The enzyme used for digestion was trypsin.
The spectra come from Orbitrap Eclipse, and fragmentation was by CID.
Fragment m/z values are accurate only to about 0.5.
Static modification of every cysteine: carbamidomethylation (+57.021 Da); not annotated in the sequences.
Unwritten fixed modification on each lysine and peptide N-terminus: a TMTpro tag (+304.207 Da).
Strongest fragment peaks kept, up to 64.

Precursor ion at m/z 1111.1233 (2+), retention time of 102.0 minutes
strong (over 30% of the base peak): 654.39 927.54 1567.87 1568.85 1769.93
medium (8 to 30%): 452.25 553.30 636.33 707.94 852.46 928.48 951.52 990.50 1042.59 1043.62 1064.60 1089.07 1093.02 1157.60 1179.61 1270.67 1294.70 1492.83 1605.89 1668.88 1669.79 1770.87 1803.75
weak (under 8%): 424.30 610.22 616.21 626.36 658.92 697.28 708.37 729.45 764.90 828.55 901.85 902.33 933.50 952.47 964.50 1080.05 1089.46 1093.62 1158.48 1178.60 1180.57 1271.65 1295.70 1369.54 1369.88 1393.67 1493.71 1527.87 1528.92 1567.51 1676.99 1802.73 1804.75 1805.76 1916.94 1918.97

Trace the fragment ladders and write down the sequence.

The precursor ion (m/z 1111.1233, charge 2+) has a neutral mass of 2220.232 Da.

Take water plus a proton (19.018) as the start and read the y series from the C-terminus:
y? 616.21: +597.19 = an unresolved gap
y? 729.45: +113.24 = L/I
y? 828.55: +99.10 = V
y? 927.54: +98.99 = V
y? 1042.59: +115.05 = D
y? 1157.60: +115.01 = D
y? 1270.67: +113.07 = L/I
y? 1369.88: +99.21 = V
y? 1567.87: +197.99 = maybe P + T, or V + V; order not shown
y? 1668.88: +101.01 = T
y? 1769.93: +101.05 = T
What remains between the final y ion and the whole peptide (MH+)? 451.31 = F with the terminal +304.21

Starting from a proton (1.007), the b series reads from the N-terminus:
b1 452.25: +451.24 = F with the terminal +304.21
b2 553.30: +101.05 = T
b3 654.39: +101.09 = T
b5 852.46: +198.07 = maybe P + T, or V + V; order not shown
b6 951.52: +99.06 = V
b7 1064.60: +113.08 = L/I
b8 1179.61: +115.01 = D
b9 1294.70: +115.09 = D
b10 1393.67: +98.97 = V
b11 1492.83: +99.16 = V
b12 1605.89: +113.06 = L/I
b13 1676.99: +71.10 = A
b15 1918.97: +241.98 = maybe E + L/I, or N + Q; order not shown
From: last b ion; to: whole peptide (MH+ - H2O); difference: 284.26 = maybe F + H, or H + M(+15.99), or Q + R; order not shown

Result: FTT[198.07]VLDDVVLA[241.98][284.26], incomplete where a mass is shown. Leu and Ile weigh the same, so both are written L.

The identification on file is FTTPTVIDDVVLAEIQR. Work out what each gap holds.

198.07 Da is PT, whose residues add up to 198.100.
241.98 Da is EI, whose residues add up to 242.127.
284.26 Da is QR, whose residues add up to 284.160.
Whole peptide: calculated 2220.233 Da, measured 2220.232.

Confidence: high, 99%
Ion assignments: y14 at 1567.87 | y16 at 1769.93 | y8 at 927.54 | y14 isotope at 1568.85 | b3 at 654.39 | y9 at 1042.59 | y11 at 1270.67 | y15 at 1668.88 | b9 at 1294.70 | b8 at 1179.61 | b1 at 452.25 | b2 at 553.30 | b6 at 951.52 | y10 at 1157.60 | b12 at 1605.89 | y16 isotope at 1770.87 | y8 isotope at 928.48 | b7 at 1064.60 | y9 isotope at 1043.62 | y15 isotope at 1669.79 | b11 at 1492.83 | b3-H2O at 636.33 | b5 at 852.46 | y11 isotope at 1271.65 | y6 at 729.45 | b10 at 1393.67 | y7 at 828.55 | a1 at 424.30 | b9 isotope at 1295.70 | y5 at 616.21 | y12 at 1369.88 | b11 isotope at 1493.71 | b8 isotope at 1180.57 | b6 isotope at 952.47 | y10 isotope at 1158.48 | b6-H2O at 933.50 | b15 at 1918.97 | a3 at 626.36 | b13 at 1676.99